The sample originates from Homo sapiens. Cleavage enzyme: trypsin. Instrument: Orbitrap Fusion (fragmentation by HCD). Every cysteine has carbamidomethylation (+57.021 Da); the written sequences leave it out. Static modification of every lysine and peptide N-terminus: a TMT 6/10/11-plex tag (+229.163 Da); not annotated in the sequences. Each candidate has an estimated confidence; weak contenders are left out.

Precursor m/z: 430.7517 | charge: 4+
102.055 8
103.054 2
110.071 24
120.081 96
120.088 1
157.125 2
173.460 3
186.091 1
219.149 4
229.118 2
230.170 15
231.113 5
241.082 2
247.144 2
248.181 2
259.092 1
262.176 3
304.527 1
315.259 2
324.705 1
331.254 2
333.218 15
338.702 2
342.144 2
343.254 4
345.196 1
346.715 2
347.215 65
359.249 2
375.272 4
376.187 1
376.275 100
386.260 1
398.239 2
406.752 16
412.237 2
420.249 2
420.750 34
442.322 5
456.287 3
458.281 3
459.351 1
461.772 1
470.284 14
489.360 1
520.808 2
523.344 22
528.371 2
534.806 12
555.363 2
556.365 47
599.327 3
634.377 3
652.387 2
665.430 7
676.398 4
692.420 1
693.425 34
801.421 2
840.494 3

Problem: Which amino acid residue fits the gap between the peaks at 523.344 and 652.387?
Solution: For a gap of 129.043, the match is glutamate (E), with residue mass 129.043.

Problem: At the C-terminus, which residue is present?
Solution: The residue is lysine (K).

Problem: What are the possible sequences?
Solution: LVNHFVEEFK
Match confidence: 99%

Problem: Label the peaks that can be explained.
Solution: 376.275 is y1; 523.344 is y2; 262.176 is y2++; 652.387 is y3; 343.254 is b1; 442.322 is b2; 556.365 is b3; 693.425 is b4; 347.215 is b4++; 840.494 is b5; 420.750 is b5++; 470.284 is b6++; 534.806 is b7++; 599.327 is b8++; 359.249 is y1-NH3; 634.377 is y3-H2O; 676.398 is b4-NH3; 338.702 is b4-NH3++; 412.237 is b5-NH3++; 461.772 is b6-NH3++; 315.259 is a1; 528.371 is a3; 665.430 is a4; 219.149 is internal-FV-CO; 229.118 is internal-VE; 241.082 is internal-EE-H2O; 247.144 is internal-FV; 259.092 is internal-EE; 376.187 is internal-FVE; 102.055 is imm(E); 110.071 is imm(H); 120.081 is imm(F); 230.170 is tag ion

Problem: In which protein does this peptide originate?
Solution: Heat shock 70 kDa protein 1A (HSPA1A, P0DMV8), residues 237 to 246.

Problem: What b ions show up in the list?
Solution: b1, b2, b3, b4, b5, b6, b7 and b8.

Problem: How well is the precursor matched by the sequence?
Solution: The expected m/z is 430.7513, making the error +0.9 ppm.